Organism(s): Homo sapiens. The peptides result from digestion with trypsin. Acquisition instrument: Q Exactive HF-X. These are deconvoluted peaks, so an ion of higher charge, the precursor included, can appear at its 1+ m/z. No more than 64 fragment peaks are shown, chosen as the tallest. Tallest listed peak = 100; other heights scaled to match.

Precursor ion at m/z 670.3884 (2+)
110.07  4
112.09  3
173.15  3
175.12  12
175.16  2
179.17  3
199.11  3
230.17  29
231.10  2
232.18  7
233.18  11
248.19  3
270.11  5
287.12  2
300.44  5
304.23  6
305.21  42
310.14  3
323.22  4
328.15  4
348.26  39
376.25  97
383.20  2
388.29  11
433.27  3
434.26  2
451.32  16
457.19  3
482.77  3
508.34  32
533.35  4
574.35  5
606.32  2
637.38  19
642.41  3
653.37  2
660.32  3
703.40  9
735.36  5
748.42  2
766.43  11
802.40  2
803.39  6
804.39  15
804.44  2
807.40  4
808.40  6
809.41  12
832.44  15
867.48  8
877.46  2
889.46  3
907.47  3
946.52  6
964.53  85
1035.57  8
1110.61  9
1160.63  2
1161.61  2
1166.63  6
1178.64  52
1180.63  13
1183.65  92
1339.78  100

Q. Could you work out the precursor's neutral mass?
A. 1338.762 Da, found by subtracting 1.00728 from the m/z and multiplying the difference by 2.

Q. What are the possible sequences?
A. (+304.21)-APTEEGK(+304.21)
Conf.: confident

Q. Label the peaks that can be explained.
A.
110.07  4 [n/a]
112.09  3 [n/a]
173.15  3 [n/a]
175.12  12 [n/a]
175.16  2 [n/a]
179.17  3 [n/a]
199.11  3 [n/a]
230.17  29 [n/a]
231.10  2 [n/a]
232.18  7 [n/a]
233.18  11 [n/a]
248.19  3 [n/a]
270.11  5 [n/a]
287.12  2 [n/a]
300.44  5 [n/a]
304.23  6 [n/a]
305.21  42 [cleaved tag]
310.14  3 [int PTE-H2O]
323.22  4 [n/a]
328.15  4 [int PTE]
348.26  39 [a1+]
376.25  97 [b1+]
383.20  2 [n/a]
388.29  11 [n/a]
433.27  3 [n/a]
434.26  2 [n/a]
451.32  16 [y1+]
457.19  3 [int PTEE]
482.77  3 [y6++]
508.34  32 [y2+]
533.35  4 [n/a]
574.35  5 [b3+]
606.32  2 [n/a]
637.38  19 [y3+]
642.41  3 [n/a]
653.37  2 [n/a]
660.32  3 [n/a]
703.40  9 [b4+]
735.36  5 [n/a]
748.42  2 [y4-H2O+]
766.43  11 [y4+]
802.40  2 [n/a]
803.39  6 [n/a]
804.39  15 [n/a]
804.44  2 [a5+]
807.40  4 [n/a]
808.40  6 [n/a]
809.41  12 [n/a]
832.44  15 [b5+]
867.48  8 [y5+]
877.46  2 [n/a]
889.46  3 [b6+]
907.47  3 [n/a]
946.52  6 [y6-H2O+]
964.53  85 [y6+]
1035.57  8 [n/a]
1110.61  9 [n/a]
1160.63  2 [n/a]
1161.61  2 [n/a]
1166.63  6 [n/a]
1178.64  52 [n/a]
1180.63  13 [n/a]
1183.65  92 [n/a]
1339.78  100 [prec+]